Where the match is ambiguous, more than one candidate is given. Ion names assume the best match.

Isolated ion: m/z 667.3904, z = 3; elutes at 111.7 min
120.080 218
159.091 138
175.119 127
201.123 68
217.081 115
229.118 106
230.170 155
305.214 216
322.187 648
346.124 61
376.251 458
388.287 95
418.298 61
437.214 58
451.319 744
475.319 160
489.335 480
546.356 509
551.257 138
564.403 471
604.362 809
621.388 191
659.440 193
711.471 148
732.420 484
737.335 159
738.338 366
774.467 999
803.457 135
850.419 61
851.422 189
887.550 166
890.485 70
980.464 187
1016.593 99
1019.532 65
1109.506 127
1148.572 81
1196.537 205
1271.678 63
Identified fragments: Imm-F = 120.080, cleaved tag = 305.214, y_1 = 451.319, b_2 = 475.319, b_3 = 546.356, y_2 = 564.403, b_4 = 659.440, y_3 = 711.471, b_5 = 774.467, b_6 = 887.550, b_7 = 1016.593, b_10-H2O = 1271.678
ID: [TMTpro]-GLALDLEDGTFIK[TMTpro]
Match probability: 99%
Modified residues: a TMTpro tag on the N-terminus and a TMTpro tag on K13
Molecular formula: C79[13C]14H152N16[15N]4O27
Error: +0.3 ppm
Matched intensity: 41%
Backbone bonds with an ion: 9 of 12
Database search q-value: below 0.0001
Species: Mus musculus
Apparently also in the isolation window: [TMTpro]-ALDQASEEIWNDFR/3 at m/z 666.67, with y_1 = 175.119, y_2 = 322.187, y_3 = 437.214, b_2 = 489.335, y_4 = 551.257, b_3 = 604.362, b_4 = 732.420, y_5 = 737.335, b_5 = 803.457, y_6 = 850.419, b_6 = 890.485, b_7 = 1019.532, b_8 = 1148.572

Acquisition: The material is from Mus musculus. Sample details: material: chondrocytes; extract: total protein (unenriched); fraction: 06. The enzyme used for digestion was trypsin. Spectra were acquired on Orbitrap Fusion Lumos.